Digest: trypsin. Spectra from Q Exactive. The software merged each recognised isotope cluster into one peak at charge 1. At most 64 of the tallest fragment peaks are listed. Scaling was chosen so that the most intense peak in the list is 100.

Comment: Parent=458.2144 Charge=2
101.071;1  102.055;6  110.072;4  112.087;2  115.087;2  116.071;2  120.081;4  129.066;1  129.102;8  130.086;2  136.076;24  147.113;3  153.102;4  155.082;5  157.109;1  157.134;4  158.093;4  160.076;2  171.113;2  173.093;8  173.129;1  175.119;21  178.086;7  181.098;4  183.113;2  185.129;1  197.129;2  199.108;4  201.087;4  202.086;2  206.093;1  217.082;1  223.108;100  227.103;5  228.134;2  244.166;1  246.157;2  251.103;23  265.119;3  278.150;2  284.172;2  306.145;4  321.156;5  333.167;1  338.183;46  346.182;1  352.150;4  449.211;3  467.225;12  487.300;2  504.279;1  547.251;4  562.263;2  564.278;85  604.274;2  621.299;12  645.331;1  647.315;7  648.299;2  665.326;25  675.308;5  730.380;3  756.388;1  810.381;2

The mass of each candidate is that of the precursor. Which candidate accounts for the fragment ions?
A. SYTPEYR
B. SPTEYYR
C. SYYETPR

Candidate A: SYTPEYR.

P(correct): 99%
Assignments:
ion	m/z
y1	175.119
y2	338.183
y3	467.225
y4	564.278
y5	665.326
y5++	333.167
b2	251.103
b3	352.150
y1-H2O	157.109
y1-NH3	158.093
y2-NH3	321.156
y4-NH3	547.251
y5-H2O	647.315
y5-NH3	648.299
y6-H2O	810.381
a2	223.108
internal TP-CO	171.113
internal TP-H2O	181.098
internal TP	199.108
internal PE	227.103
internal YT	265.119
immonium E	102.055
immonium R-NH3	112.087
immonium Y	136.076